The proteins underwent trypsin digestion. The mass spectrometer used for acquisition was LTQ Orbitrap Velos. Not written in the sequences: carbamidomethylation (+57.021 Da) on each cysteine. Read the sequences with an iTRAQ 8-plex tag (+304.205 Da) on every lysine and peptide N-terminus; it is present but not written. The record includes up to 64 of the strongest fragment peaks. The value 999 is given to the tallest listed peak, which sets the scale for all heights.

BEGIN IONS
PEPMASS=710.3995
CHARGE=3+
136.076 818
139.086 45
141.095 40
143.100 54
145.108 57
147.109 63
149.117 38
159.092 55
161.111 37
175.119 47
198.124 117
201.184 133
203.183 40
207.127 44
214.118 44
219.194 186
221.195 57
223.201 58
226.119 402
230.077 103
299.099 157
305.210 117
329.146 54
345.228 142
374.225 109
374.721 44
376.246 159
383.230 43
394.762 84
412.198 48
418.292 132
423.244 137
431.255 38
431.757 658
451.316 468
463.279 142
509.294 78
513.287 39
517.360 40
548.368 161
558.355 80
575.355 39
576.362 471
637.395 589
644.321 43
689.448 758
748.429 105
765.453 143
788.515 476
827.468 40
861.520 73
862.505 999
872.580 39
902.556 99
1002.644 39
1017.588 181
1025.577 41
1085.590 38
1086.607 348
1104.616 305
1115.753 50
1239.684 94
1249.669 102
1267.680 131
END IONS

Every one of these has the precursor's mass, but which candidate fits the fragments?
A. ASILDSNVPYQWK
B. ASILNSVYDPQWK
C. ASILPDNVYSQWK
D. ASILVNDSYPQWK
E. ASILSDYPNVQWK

Candidate D, ASILVNDSYPQWK. Matching b and y ions: 11 for A, 12 for B, 8 for C, 17 for D and 8 for E.

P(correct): 99%
Peak assignments: y1+ at 451.316; y2+ at 637.395; y3+ at 765.453; y3++ at 383.230; y4+ at 862.505; y4++ at 431.757; y5+ at 1025.577; y5++ at 513.287; b1+ at 376.246; b2+ at 463.279; b3+ at 576.362; b4+ at 689.448; b5+ at 788.515; b6+ at 902.556; b7+ at 1017.588; b8+ at 1104.616; b9+ at 1267.680; y3-NH3+ at 748.429; y3-NH3++ at 374.721; y4-NH3++ at 423.244; b3-H2O+ at 558.355; b8-H2O+ at 1086.607; b9-H2O+ at 1249.669; a3+ at 548.368; a9+ at 1239.684; int PQ-CO at 198.124; int VN at 214.118; int PQ at 226.119; int ND at 230.077; int VND at 329.146; int PQW at 412.198; Imm-Y at 136.076; Imm-W at 159.092; cleaved tag at 305.210